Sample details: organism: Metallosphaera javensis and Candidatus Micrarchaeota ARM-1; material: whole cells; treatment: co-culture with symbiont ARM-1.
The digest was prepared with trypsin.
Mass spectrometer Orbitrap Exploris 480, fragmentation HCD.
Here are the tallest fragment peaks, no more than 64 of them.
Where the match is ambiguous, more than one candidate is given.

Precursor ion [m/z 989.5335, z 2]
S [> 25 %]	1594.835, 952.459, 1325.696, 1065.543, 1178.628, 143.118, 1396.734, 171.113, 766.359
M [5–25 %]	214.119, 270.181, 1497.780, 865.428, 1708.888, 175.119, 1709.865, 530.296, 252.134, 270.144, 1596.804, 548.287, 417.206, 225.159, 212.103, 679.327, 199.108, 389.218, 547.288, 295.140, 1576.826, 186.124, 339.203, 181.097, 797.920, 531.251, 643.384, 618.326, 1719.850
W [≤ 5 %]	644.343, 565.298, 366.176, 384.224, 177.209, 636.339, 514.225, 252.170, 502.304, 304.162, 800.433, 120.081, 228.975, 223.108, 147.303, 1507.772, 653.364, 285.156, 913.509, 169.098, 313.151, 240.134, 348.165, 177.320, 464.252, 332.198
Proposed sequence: GIVNPTAFLLSVSMMLER - very likely, 90%
Explained intensity: 86%
Matched peaks: 120.081 is immonium F | 143.118 is a_2 | 171.113 is b_2 | 175.119 is y_1 | 181.097 is internal-PT-H2O | 186.124 is internal-VN-CO | 199.108 is internal-PT | 212.103 is internal-NP | 214.119 is internal-VN | 252.134 is internal-PTA-H2O | 252.170 is b_3-H2O | 270.144 is internal-PTA | 270.181 is b_3 | 295.140 is internal-NPT-H2O | 304.162 is y_2 | 313.151 is internal-NPT | 332.198 is internal-AFL | 384.224 is b_4 | 464.252 is b_5-NH3 | 530.296 is internal-PTAFL | 548.287 is y_4 | 565.298 is b_6-NH3 | 636.339 is b_7-NH3 | 643.384 is internal-PTAFLL | 653.364 is b_7 | 679.327 is y_5 | 766.359 is y_6 | 797.920 is y_14++ | 800.433 is b_8 | 865.428 is y_7 | 913.509 is b_9 | 952.459 is y_8 | 1065.543 is y_9 | 1178.628 is y_10 | 1325.696 is y_11 | 1396.734 is y_12 | 1497.780 is y_13 | 1576.826 is y_14-H2O | 1594.835 is y_14 | 1708.888 is y_15